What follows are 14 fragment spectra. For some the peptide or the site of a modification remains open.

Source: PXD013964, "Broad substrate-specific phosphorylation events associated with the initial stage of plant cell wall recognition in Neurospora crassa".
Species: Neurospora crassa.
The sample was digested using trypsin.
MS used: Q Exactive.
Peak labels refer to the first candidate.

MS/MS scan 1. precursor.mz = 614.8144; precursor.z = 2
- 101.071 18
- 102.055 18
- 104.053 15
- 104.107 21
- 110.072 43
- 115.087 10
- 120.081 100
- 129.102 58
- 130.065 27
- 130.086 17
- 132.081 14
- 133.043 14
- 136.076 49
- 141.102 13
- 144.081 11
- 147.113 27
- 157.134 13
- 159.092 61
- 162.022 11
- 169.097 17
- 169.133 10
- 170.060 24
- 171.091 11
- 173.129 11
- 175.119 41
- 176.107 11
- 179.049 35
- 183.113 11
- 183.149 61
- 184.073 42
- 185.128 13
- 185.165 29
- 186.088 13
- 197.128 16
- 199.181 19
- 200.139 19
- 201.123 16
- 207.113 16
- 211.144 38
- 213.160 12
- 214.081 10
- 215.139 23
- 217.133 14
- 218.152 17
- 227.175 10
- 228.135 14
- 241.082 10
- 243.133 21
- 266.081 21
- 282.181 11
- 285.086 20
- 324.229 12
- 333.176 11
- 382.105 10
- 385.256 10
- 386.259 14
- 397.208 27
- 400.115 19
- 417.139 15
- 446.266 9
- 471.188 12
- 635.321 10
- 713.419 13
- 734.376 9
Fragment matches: 129.10 y1-H2O+ | 130.09 y1-NH3+ | 147.11 y1+ | 159.09 immonium W | 200.14 y2-H2O+ | 201.12 y2-NH3+ | 218.15 y2+ | 333.18 y3+ | 417.14 b3+ | 446.27 y4+ | 713.42 y7+
Shortlist: {"WDDVVPALDAK": "90%"}
Modified residues: none; Explained intensity: 20%; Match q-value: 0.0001; Measured neutral mass: 1227.614 Da

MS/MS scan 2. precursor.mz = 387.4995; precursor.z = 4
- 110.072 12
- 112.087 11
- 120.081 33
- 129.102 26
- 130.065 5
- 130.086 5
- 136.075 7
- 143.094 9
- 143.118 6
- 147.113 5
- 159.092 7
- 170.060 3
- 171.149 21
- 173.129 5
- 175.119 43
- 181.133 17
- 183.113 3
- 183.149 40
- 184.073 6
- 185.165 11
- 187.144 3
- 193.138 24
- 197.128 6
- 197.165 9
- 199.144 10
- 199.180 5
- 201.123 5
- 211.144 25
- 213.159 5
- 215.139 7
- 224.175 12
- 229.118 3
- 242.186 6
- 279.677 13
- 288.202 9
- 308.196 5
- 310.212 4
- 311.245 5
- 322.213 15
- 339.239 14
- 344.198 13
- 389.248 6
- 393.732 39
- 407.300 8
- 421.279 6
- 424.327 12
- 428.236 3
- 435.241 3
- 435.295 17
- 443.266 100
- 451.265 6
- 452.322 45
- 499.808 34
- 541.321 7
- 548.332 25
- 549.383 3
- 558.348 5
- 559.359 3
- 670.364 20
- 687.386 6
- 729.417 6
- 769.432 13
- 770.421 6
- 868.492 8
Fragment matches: 112.09 immonium R-NH3 | 171.15 int VV-CO | 175.12 y1+ | 183.15 int LP-CO | 185.17 int IV-CO | 199.14 int VV | 201.12 int VE-CO | 211.14 int LP | 213.16 int IV | 224.18 b2-H2O+ | 229.12 int VE | 242.19 b2+ | 279.68 y4++ | 308.20 int PLP | 310.21 int PIV | 311.25 a3+ | 322.21 b3-NH3+ | 339.24 b3+ | 344.20 y5++ | 393.73 y6++ | 421.28 int LPLP | 424.33 a4+ | 428.24 y3-NH3+ | 435.30 b4-NH3+ | 443.27 y7++ | 452.32 b4+ | 499.81 y8++ | 541.32 y4-NH3+ | 548.33 y9++ | 558.35 y4+ | 670.36 y5-NH3+ | 687.39 y5+ | 769.43 y6-NH3+ | 868.49 y7-NH3+
Shortlist: {"KLPLPIVVELNRR": "99%"}
Modified residues: none; Explained intensity: 70%; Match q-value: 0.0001; Measured neutral mass: 1545.969 Da

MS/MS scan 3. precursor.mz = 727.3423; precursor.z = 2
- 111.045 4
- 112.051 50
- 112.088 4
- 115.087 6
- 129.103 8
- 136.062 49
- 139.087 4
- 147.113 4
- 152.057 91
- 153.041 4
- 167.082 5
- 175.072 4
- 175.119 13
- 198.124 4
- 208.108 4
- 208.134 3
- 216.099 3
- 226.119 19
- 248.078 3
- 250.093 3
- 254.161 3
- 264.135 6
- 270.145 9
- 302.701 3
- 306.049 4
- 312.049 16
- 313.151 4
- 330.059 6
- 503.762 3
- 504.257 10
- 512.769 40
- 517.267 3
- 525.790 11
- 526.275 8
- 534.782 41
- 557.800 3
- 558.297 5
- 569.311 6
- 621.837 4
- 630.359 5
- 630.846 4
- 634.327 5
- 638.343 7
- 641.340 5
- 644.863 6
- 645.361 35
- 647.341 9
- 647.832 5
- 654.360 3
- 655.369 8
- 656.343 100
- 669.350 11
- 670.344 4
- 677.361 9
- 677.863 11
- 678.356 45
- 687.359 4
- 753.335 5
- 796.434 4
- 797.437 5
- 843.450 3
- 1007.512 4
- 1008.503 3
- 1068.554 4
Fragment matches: 112.09 immonium R-NH3 | 175.07 b2+ | 175.12 y1+ | 270.15 b3-H2O+ | 534.78 y10-H3PO4++ | 655.37 y6-H3PO4+ | 678.36 precursor-H3PO4++ | 753.34 y6+ | 843.45 y8-H3PO4+ | 1068.55 y10-H3PO4+
Shortlist: {"SSLPQSTPGRTS[Phospho]R": "30%", "SSLPQSTPGRT[Phospho]SR": "25%", "SSLPQST[Phospho]PGRTSR": "20%", "SSLPQS[Phospho]TPGRTSR": "15%"}
The site of the modification is ambiguous.
Measured neutral mass: 1452.670 Da

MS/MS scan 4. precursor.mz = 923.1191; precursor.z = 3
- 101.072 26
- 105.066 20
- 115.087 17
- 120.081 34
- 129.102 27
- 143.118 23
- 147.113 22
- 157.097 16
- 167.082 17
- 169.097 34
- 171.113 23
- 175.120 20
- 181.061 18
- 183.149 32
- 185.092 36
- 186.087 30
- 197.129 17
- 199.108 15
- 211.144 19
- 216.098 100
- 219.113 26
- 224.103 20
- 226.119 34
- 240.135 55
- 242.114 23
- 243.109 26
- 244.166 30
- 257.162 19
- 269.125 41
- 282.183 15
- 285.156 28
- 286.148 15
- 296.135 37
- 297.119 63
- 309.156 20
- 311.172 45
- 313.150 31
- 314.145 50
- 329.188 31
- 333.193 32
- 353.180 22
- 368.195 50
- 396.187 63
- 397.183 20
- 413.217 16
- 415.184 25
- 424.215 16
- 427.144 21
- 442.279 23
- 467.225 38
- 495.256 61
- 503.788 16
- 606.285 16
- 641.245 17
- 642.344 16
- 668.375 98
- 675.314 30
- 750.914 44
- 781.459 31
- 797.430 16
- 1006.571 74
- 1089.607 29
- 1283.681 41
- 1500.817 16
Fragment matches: 101.07 immonium Q | 175.12 y1+ | 216.10 b2+ | 224.10 int PSG-H2O | 242.11 int PSG | 311.17 b3-H2O+ | 313.15 int PSGA | 415.18 int TPSE | 442.28 y4+ | 503.79 y9++ | 668.38 y6+ | 750.91 y15-H3PO4++ | 781.46 y7+ | 1006.57 y9+ | 1089.61 y10-H3PO4+ | 1500.82 y15-H3PO4+
Shortlist: {"SQIDTPSETPLPSGAVT[Phospho]PQLPELGPR": "85%", "none of these": "15%"}
Modified residues: phosphorylation on T17; Explained intensity: 31%; Measured neutral mass: 2766.335 Da

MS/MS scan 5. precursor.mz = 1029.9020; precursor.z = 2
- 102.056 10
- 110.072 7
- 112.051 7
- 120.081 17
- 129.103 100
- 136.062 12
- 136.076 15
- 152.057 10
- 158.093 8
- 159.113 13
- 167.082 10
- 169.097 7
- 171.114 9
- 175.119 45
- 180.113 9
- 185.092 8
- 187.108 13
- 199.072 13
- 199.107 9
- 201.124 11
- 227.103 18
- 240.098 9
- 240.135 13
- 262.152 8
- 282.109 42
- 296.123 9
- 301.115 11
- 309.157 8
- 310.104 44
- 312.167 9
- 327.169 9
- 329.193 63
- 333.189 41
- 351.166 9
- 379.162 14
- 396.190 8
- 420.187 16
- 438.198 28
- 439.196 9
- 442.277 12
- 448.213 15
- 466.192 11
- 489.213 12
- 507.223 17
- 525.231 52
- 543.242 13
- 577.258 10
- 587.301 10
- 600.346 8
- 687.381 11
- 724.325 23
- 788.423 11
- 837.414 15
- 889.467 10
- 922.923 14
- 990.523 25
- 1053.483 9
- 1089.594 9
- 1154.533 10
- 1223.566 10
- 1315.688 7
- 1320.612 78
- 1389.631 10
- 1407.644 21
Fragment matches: 102.06 immonium E | 120.08 immonium F | 158.09 y1-NH3+ | 175.12 y1+ | 199.07 b2-H3PO4+ | 262.15 y2+ | 333.19 y3+ | 448.21 y4+ | 543.24 b5-H3PO4+ | 577.26 y5+ | 724.33 y6+ | 837.41 y7+ | 1053.48 y9+ | 1154.53 y10+ | 1223.57 y11-H3PO4+ | 1320.61 y12-H3PO4+ | 1407.64 y13-H3PO4+
Shortlist: {"[Acetyl]-S[Phospho]SEKSPS[Phospho]TSEIFEDASR": "45%", "[Acetyl]-SSEKS[Phospho]PS[Phospho]TSEIFEDASR": "35%", "[Acetyl]-SS[Phospho]EKSPS[Phospho]TSEIFEDASR": "15%"}
The site of the modification is ambiguous.
Measured neutral mass: 2057.789 Da

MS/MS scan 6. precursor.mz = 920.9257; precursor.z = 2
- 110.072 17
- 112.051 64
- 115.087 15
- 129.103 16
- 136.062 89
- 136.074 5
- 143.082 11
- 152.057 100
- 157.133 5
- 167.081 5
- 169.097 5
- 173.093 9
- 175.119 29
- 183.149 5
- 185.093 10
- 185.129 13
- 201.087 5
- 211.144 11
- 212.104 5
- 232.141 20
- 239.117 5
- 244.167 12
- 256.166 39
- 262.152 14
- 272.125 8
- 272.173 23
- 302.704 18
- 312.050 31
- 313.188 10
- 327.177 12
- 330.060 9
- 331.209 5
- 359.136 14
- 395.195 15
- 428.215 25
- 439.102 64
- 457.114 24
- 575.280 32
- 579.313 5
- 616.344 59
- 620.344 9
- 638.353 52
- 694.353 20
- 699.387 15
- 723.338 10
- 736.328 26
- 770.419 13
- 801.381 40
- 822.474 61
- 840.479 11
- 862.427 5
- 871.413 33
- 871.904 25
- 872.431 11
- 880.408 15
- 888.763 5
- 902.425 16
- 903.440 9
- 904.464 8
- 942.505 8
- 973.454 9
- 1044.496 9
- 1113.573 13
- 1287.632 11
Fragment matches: 115.09 a2+ | 143.08 b2+ | 175.12 y1+ | 232.14 y2+ | 256.17 b3+ | 331.21 y3+ | 616.34 y6+ | 770.42 y8-H3PO4+ | 801.38 b9+ | 942.51 y10-H3PO4+ | 973.45 b11+ | 1044.50 b12+ | 1113.57 y12-H3PO4+ | 1287.63 y14-H3PO4+
Shortlist: {"AALAESSGNATAT[Phospho]PSTVGR": "98%"}
Modified residues: phosphorylation on T13; Explained intensity: 22%; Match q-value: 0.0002; Measured neutral mass: 1839.837 Da

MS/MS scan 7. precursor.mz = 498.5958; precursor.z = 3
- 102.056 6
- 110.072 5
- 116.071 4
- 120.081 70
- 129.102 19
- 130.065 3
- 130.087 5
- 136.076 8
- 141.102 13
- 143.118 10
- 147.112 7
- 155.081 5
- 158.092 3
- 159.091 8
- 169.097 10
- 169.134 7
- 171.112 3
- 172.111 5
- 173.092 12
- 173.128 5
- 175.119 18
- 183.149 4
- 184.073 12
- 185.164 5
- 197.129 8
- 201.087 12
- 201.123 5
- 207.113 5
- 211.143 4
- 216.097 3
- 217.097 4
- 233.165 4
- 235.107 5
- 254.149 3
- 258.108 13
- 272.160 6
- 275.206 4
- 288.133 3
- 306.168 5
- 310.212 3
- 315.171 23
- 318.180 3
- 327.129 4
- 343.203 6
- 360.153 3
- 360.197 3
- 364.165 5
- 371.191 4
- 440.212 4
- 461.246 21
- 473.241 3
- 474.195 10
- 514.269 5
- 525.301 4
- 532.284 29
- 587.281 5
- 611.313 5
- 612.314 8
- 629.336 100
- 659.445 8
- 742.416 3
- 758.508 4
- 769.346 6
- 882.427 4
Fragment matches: 102.06 immonium E | 120.08 immonium F | 141.10 int PA-CO | 143.12 int GI-CO | 158.09 y1-NH3+ | 169.10 int PA | 171.11 int GI | 173.09 a2+ | 175.12 y1+ | 183.15 int LP-CO | 201.09 b2+ | 207.11 int FS-CO | 211.14 int LP | 216.10 int TN | 217.10 int FS-H2O | 235.11 int FS | 258.11 b3+ | 306.17 y6-H2O++ | 315.17 y6++ | 318.18 int GIF | 360.20 y3+ | 371.19 b4+ | 461.25 y4+ | 514.27 y5-H2O+ | 532.28 y5+ | 587.28 b6-H2O+ | 612.31 y6-NH3+ | 629.34 y6+ | 742.42 y7+
Shortlist: {"AEGIFSFLPATNAR": "99%"}
Modified residues: none; Explained intensity: 67%; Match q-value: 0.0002; Measured neutral mass: 1492.766 Da

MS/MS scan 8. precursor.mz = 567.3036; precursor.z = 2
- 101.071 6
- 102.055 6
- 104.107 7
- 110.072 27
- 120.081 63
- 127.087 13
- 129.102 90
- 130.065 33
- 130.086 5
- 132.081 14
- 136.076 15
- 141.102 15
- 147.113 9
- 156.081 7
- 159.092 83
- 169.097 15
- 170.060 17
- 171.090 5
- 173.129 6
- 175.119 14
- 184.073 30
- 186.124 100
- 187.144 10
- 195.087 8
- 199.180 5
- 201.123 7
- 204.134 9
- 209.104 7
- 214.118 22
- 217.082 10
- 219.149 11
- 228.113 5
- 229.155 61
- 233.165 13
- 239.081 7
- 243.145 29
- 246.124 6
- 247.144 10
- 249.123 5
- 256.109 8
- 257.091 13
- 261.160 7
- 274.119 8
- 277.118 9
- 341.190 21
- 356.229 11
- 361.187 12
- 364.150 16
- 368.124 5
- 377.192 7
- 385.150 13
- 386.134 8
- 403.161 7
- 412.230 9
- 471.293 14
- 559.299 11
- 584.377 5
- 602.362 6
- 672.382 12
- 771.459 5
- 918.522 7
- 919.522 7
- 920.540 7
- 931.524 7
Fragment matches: 102.06 immonium E | 120.08 immonium F | 159.09 immonium W | 229.16 y2+ | 243.15 int GGK | 246.12 a2+ | 256.11 b2-H2O+ | 274.12 b2+ | 356.23 int IGGK | 364.15 int SEF | 385.15 b3-H2O+ | 403.16 b3+ | 471.29 y5+ | 584.38 y6+
Shortlist: {"WSEFIGGKPL": "99%"}
Modified residues: none; Explained intensity: 32%; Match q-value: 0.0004; Measured neutral mass: 1132.593 Da

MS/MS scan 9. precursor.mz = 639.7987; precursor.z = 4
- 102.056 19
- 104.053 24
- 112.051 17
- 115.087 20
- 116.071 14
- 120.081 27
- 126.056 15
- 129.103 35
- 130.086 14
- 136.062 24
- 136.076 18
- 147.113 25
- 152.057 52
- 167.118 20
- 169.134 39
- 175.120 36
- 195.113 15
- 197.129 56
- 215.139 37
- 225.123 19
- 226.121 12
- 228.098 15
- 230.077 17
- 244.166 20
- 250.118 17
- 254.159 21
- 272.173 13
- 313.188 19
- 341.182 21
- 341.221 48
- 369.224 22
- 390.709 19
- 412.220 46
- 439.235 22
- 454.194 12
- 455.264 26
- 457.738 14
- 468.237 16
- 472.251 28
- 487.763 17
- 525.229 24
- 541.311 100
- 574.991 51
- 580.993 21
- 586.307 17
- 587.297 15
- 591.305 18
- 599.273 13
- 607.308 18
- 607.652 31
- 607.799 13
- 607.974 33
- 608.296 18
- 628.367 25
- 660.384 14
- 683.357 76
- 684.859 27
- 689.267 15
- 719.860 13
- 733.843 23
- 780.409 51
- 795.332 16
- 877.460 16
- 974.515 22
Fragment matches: 102.06 a1+ | 104.05 immonium M | 129.10 y1-H2O+ | 130.09 y1-NH3+ | 147.11 y1+ | 215.14 a2+ | 225.12 b2-H2O+ | 244.17 y2+ | 341.22 y3+ | 390.71 y8++ | 439.24 y9++ | 454.19 b4-H2O+ | 455.26 y5+ | 487.76 y10++ | 525.23 b5-H2O+ | 586.31 y6+ | 683.36 y7+ | 780.41 y8+ | 877.46 y9+ | 974.52 y10+
Shortlist: {"ELDNAPS[Phospho]RKNT[Phospho]PVPPPPMGGPPK": "90%"}
Modified residues: phosphorylation on S7 and phosphorylation on T11; Explained intensity: 34%; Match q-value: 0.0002; Measured neutral mass: 2555.166 Da

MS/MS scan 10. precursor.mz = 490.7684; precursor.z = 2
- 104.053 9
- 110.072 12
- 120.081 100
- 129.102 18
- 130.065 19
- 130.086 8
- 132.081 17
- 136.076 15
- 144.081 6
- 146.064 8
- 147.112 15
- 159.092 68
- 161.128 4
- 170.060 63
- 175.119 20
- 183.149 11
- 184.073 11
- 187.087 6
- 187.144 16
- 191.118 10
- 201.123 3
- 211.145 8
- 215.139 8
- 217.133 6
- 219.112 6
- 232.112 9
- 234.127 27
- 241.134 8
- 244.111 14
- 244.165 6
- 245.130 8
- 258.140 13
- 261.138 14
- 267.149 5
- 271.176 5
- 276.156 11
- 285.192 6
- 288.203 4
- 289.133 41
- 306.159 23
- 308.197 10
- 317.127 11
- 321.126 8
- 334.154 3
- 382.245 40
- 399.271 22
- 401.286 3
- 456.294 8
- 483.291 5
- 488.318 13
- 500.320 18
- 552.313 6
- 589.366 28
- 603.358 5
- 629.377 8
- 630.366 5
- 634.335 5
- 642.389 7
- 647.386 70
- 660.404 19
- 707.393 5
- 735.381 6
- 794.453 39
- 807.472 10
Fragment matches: 104.05 immonium M | 120.08 immonium F | 146.06 a1+ | 175.12 y1+ | 271.18 y2-NH3+ | 288.20 y2+ | 321.13 b2+ | 401.29 y3+ | 488.32 y4+ | 589.37 y5+ | 642.39 y6-H2O+ | 660.40 y6+ | 807.47 y7+
Shortlist: {"[Acetyl]-MFATSILR": "90%"}
Modified residues: acetylation on the N-terminus; Explained intensity: 23%; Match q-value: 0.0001; Measured neutral mass: 979.522 Da

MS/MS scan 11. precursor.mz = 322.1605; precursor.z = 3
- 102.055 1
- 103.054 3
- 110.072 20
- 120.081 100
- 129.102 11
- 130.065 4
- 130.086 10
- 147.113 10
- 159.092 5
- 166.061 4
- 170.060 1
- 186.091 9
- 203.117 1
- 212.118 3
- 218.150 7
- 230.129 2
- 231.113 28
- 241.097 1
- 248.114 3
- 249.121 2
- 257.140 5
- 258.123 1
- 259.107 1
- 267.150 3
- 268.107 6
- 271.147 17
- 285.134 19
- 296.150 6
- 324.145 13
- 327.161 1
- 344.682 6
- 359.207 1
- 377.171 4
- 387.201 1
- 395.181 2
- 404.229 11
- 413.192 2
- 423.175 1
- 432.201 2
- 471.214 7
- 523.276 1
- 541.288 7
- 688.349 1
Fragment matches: 102.06 a1+ | 110.07 immonium H | 120.08 immonium F | 129.10 y1-H2O+ | 130.09 y1-NH3+ | 147.11 y1+ | 159.09 immonium W | 218.15 y2+ | 230.13 int WA-CO | 249.12 a2+ | 257.14 int FH-CO | 258.12 int WA | 259.11 b2-H2O+ | 271.15 y4++ | 285.13 int FH | 296.15 int HW-CO | 324.15 int HW | 344.68 y5++ | 387.20 y3-NH3+ | 395.18 int HWA | 404.23 y3+ | 432.20 int FFH | 471.21 int FHW | 523.28 y4-H2O+ | 541.29 y4+
Shortlist: {"EFFHWAK": "99%"}
Modified residues: none; Explained intensity: 78%; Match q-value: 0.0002; Measured neutral mass: 963.460 Da

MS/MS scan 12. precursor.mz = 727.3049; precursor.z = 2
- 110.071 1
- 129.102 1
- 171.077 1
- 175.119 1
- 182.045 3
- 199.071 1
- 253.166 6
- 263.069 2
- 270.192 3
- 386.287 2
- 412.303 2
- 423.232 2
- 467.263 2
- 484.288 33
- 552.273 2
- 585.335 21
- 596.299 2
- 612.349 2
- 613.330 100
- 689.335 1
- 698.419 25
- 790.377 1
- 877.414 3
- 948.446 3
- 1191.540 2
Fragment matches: 110.07 immonium H | 175.12 y1+ | 199.07 b2-CH4SO+ | 263.07 b2+ | 423.23 y3+ | 552.27 y4+ | 689.34 y5+ | 790.38 y6+ | 877.41 y7+ | 948.45 y8+ | 1191.54 y11+
Shortlist: {"DM[Oxidation]GGEASTHEFTR": "90%"}
Modified residues: oxidation on M2; Explained intensity: 8%; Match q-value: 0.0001; Measured neutral mass: 1452.595 Da

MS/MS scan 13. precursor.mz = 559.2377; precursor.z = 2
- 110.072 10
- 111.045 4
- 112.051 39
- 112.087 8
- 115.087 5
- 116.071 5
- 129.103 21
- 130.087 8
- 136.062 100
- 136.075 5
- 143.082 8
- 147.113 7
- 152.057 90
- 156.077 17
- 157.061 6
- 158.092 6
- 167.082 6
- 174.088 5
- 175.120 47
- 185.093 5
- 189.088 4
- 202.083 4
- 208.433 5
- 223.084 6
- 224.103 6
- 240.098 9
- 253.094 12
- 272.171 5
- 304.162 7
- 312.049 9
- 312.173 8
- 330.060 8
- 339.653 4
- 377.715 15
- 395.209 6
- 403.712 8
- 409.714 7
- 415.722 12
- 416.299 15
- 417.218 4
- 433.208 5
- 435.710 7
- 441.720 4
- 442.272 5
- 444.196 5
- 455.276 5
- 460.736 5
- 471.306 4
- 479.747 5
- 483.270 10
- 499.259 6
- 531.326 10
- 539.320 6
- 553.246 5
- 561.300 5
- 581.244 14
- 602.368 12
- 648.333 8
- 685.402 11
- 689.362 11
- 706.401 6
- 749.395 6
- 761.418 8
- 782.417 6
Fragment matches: 112.09 immonium R-NH3 | 158.09 y1-NH3+ | 174.09 a2+ | 175.12 y1+ | 202.08 b2+ | 409.71 y7-H3PO4++ | 416.30 y3+ | 531.33 y4+ | 602.37 y5+ | 685.40 y6-CH4SO+ | 749.40 y6+
Shortlist: {"NSS[Phospho]M[Oxidation]ADLKR": "95%"}
Modified residues: phosphorylation on S3 and oxidation on M4; Explained intensity: 18%; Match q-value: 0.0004; Measured neutral mass: 1116.461 Da

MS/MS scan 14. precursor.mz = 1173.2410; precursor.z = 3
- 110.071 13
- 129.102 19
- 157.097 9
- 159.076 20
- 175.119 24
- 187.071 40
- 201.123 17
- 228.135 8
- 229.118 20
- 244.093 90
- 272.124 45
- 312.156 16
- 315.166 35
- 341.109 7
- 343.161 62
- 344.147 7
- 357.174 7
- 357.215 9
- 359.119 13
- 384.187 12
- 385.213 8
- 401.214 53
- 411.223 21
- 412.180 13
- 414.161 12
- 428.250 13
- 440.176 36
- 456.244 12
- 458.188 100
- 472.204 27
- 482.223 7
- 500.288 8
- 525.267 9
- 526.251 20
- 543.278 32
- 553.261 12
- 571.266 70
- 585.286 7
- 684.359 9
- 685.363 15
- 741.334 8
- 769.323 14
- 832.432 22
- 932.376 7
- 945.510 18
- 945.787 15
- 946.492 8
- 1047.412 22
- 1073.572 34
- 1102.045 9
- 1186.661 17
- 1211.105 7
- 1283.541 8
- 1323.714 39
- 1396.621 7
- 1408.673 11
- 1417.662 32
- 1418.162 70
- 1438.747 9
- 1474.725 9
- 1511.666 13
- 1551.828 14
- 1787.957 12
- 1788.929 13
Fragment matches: 110.07 immonium H | 129.10 int GV-CO | 157.10 int GV | 159.08 a2+ | 175.12 y1+ | 187.07 b2+ | 201.12 int DI-CO | 228.14 int AGV | 229.12 int DI | 244.09 b3+ | 272.12 int GVD | 315.17 a4+ | 343.16 b4+ | 384.19 y3-NH3+ | 401.21 y3+ | 414.16 int PSND | 440.18 b5-H2O+ | 458.19 b5+ | 500.29 y4+ | 543.28 a6+ | 553.26 b6-H2O+ | 571.27 b6+ | 684.36 b7+ | 685.36 y6+ | 832.43 y7+ | 945.51 y8+ | 1073.57 y9+ | 1102.05 y18++ | 1186.66 y10+ | 1211.11 y20++ | 1323.71 y11+ | 1408.67 b25-NH3++ | 1438.75 y12+ | 1551.83 y13+ | 1787.96 y15+
Shortlist: {"DAGVDIIPSNDFAHYDHVLDHIQLFNAVPER": "99%"}
Modified residues: none; Explained intensity: 69%; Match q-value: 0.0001; Measured neutral mass: 3516.701 Da